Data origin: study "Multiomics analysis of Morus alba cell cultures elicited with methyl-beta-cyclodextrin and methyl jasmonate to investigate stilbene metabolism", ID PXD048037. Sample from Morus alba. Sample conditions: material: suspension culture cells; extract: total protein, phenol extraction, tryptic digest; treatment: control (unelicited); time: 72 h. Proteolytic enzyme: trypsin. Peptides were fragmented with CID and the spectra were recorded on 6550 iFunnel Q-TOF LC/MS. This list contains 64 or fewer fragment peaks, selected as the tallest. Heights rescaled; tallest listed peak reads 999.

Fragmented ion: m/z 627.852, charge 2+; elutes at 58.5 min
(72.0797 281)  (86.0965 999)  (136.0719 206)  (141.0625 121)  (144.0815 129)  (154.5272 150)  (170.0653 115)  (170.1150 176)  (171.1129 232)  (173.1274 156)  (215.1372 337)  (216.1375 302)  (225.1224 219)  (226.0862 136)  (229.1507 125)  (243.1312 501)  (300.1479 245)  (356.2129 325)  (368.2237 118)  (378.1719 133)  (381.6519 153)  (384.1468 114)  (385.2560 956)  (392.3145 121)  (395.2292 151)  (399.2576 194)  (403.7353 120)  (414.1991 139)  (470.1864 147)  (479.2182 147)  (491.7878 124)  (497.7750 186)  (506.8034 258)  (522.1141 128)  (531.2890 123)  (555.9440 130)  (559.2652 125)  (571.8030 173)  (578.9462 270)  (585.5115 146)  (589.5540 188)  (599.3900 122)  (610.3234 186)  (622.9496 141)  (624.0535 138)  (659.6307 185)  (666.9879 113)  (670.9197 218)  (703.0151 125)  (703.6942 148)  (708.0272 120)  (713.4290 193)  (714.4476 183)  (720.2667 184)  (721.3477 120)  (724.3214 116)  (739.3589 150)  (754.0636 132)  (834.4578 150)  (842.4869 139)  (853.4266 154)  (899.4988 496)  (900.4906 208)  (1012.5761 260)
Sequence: EILGENTIPLR - probable, 90%
Monoisotopic mass: 1253.6980 Da
Share of listed intensity explained: 40%
Backbone bonds with an ion: 6 of 10
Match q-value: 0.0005
Source protein: Putative ADP-ribosylation factor GTPase-activating protein AGD14 (L484_020842, W9QP13)
Location: 255-265
Measured neutral mass: 1253.689 Da
Residues the ladder does not order: E1-I2, T7-I8, P9-R11
Peak annotations: 86.0965 is L/I immonium, 215.1372 is a2, 225.1224 is b2-H2O, 243.1312 is b2, 356.2129 is b3, 368.2237 is y3-NH3, 385.2560 is y3, 395.2292 is b4-H2O, 414.1991 is int. LGEN, 599.3900 is y5, 713.4290 is y6, 739.3589 is b7-H2O, 842.4869 is y7, 853.4266 is b8-NH3, 899.4988 is y8, 1012.5761 is y9